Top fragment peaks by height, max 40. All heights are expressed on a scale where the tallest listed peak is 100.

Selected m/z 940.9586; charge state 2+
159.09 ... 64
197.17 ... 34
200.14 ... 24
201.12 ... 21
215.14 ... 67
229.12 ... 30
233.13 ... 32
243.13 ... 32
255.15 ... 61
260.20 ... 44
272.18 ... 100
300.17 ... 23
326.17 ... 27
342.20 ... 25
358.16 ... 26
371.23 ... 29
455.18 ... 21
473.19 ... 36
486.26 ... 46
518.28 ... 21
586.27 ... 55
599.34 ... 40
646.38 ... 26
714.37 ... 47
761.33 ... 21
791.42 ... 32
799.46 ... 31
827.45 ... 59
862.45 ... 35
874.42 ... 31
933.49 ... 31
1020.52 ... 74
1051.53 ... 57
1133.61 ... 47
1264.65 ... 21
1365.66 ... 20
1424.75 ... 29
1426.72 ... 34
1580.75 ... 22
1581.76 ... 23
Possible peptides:
1. WLDSNMLSASEKEELK with an M+1 precursor, 0.70
2. WLDSDMLSASEKEELK, 0.20
Peak identities, assuming the first: Imm-W 159.09 | y2 260.20 | a2 272.18 | b2 300.17 | y3-H2O 371.23 | y4 518.28 | y5 646.38 | y7 862.45 | y8 933.49 | y9 1020.52 | y10 1133.61 | y11 1264.65 | y14 1580.75 | y14 M+1 1581.76

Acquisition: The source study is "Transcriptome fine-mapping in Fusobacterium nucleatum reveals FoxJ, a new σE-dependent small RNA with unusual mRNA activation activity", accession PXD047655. Material from Fusobacterium nucleatum subsp. nucleatum ATCC 23726 was analysed. Recorded for this sample: strain: ATCC 23726; material: cells; genome: NZ_CP028109.1. Protease used: trypsin. Data were collected with HCD fragmentation on Orbitrap Fusion.